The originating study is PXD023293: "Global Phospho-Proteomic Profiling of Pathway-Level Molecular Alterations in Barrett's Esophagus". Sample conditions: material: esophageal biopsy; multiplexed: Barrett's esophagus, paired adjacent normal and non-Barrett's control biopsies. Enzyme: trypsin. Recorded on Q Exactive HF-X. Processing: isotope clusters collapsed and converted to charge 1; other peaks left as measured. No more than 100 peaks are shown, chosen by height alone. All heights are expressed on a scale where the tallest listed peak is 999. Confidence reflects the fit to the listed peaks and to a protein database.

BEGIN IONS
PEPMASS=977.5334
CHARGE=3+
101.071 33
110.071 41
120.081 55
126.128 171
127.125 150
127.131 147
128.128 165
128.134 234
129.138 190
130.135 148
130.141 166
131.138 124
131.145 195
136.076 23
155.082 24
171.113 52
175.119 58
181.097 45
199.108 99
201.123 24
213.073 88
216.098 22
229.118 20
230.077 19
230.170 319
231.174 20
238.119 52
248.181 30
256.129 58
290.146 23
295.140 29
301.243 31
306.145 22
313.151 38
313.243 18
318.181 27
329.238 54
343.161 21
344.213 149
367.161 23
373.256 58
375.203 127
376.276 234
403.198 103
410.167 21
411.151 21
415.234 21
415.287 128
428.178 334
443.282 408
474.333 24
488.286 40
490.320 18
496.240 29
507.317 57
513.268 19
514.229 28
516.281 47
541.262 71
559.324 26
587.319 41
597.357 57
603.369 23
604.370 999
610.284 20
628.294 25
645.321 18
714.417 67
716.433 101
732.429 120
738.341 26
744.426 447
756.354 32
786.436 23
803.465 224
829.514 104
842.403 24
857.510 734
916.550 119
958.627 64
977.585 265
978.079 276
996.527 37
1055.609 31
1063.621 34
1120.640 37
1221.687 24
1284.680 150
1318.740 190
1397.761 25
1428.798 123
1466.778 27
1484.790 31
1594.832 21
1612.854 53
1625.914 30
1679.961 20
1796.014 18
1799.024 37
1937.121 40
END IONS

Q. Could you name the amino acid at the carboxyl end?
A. Lysine, written K.

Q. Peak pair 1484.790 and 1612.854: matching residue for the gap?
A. Difference 128.064, in line with glutamine (Q) (residue mass 128.059).

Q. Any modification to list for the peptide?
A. Modified: yes (a TMT 6/10/11-plex tag on the N-terminus and a TMT 6/10/11-plex tag on K23).

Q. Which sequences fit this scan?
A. [+229.1629]-NVPGFLPTNDLSQPTGFLAQPMK[+229.1629]
Confidence: firm, 99%

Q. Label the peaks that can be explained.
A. 604.370 is y3, 857.510 is b6, 744.426 is b5, 443.282 is b2, 428.178 is internal-PTND, 230.170 is intact tag, 128.134 is reporter, 376.276 is y1, 803.465 is y5, 131.145 is reporter, 1318.740 is y10, 129.138 is reporter, 126.128 is reporter, 130.141 is reporter, 128.128 is reporter, 127.125 is reporter, 1284.680 is b10, 344.213 is b1, 130.135 is reporter, 127.131 is reporter, 415.287 is a2, 131.138 is reporter, 1428.798 is y11-H2O, 732.429 is y4, 916.550 is y6, 829.514 is a6, 403.198 is internal-PTGF, 716.433 is a5, 199.108 is internal-PT, 541.262 is internal-PTNDL, 714.417 is y4-H2O, 256.129 is internal-PTG, 507.317 is y2, 597.357 is b4, 120.081 is F immonium, 1612.854 is b13, 171.113 is internal-PT-CO, 238.119 is internal-PTG-H2O, 516.281 is internal-PTGFL, 181.097 is internal-PT-H2O, 587.319 is internal-PTGFLA, 313.151 is internal-PTN, 1120.640 is y8, 1063.621 is y7, 101.071 is Q immonium, 1055.609 is b8, 1484.790 is b12, 295.140 is internal-PTN-H2O, 1466.778 is b12-H2O, 318.181 is internal-GFL, 1397.761 is b11, 628.294 is internal-PTNDLS, 155.082 is internal-PG, 201.123 is internal-LS, 1221.687 is y9, 786.436 is y5-NH3, 216.098 is internal-TN, 306.145 is internal-TGF, 343.161 is internal-NDL, 1594.832 is b13-H2O, 415.234 is internal-PGFL, 229.118 is internal-DL, 231.174 is intact tag M+1, 230.077 is internal-ND

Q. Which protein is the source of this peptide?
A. CCR4-NOT transcription complex subunit 1 (CNOT1, A5YKK6), residues 1578 to 1600.

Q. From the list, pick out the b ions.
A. b1, b2, b4, b5, b6, b8, b10, b11, b12 and b13.

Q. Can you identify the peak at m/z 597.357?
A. That's b4 at m/z 597.357, in other words the first 4 residues (NVPG), charge 1+.